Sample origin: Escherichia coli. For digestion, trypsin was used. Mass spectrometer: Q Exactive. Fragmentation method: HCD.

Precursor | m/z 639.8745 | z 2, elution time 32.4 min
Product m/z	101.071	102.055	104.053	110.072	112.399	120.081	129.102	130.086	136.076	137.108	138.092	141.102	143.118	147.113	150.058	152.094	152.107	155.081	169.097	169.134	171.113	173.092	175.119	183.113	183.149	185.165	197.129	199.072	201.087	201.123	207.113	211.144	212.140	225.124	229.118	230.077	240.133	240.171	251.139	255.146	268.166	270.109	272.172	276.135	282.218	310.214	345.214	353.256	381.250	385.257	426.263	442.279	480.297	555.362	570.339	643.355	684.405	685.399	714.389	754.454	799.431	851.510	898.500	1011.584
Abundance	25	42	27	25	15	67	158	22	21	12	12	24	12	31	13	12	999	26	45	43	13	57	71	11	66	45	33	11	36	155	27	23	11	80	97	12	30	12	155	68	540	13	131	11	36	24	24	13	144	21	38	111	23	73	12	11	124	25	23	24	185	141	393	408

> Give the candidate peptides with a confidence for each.
AK(+68.03)IVDEIGLPR
ID confidence: good, 90%

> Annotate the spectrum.
102.055	imm. E
143.118	int(IG-CO)
171.113	int(IG)
175.119	y1
183.149	int(LP-CO)
211.144	int(LP)
240.171	a2
251.139	b2-NH3
255.146	y2-NH3
268.166	b2
272.172	y2
282.218	int(K(+68.03)I-CO)
310.214	int(K(+68.03)I)
353.256	a3
381.250	b3
385.257	y3
442.279	y4
555.362	y5
684.405	y6
799.431	y7
898.500	y8
1011.584	y9

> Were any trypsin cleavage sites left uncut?
None were missed.

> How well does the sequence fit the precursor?
Since the calculated m/z is 639.8744, the error works out to +0.1 ppm.

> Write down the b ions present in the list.
b2 and b3.

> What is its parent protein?
Lactaldehyde dehydrogenase (aldA, P25553), residues 189 to 199.